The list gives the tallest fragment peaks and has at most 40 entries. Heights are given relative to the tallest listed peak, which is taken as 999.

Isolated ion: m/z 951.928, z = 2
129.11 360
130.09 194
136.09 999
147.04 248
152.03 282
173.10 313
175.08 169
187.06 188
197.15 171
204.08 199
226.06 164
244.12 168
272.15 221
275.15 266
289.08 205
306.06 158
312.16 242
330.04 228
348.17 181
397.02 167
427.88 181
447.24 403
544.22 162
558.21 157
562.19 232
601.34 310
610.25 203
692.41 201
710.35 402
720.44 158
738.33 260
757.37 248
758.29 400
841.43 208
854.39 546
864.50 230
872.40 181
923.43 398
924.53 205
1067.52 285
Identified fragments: y1 147.04 | y2 204.08 | y3 275.15 | y5 447.24 | y6 562.19 | y8 758.29 | b5 544.22 | b6 601.34 | b7 738.33 | b14^2 757.37 | y1-H2O 129.11 | y9-H3PO4 841.43 | y11-H3PO4 1067.52 | b2-H2O 197.15 | a7 710.35 | a2 or y2-NH3 187.06
Call: LTLSEGHPET(ph)PVDGDAGK (very high, 98%)
Formula: C77H124N21O33P; Monoisotopic mass: 1901.8408 Da; Explained intensity: 41%; Taxon: Mus musculus

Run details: Sample from Mus musculus. MS used: Orbitrap Fusion Lumos. Expect fragment mass errors of up to 0.5 m/z.